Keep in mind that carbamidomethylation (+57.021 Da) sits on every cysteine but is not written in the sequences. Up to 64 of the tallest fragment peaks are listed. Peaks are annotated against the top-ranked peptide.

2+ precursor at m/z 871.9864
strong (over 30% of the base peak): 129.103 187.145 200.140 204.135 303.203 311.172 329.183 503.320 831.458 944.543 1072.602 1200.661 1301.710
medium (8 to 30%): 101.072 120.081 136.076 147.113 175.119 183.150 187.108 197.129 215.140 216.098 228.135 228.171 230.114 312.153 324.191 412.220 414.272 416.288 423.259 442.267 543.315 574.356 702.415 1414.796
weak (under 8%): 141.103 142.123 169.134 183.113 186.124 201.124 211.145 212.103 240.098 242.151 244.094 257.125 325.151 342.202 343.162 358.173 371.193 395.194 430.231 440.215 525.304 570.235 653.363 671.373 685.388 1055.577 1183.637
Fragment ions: -
Possible peptides: no reliable match
Observed mass: 1741.958 Da

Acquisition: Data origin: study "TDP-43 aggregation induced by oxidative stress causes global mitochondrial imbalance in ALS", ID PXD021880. Organism(s): Mus musculus. Proteins were digested with trypsin. MS/MS acquired on Q Exactive HF. Fragments with a clear isotope pattern were recalculated as singly charged ions.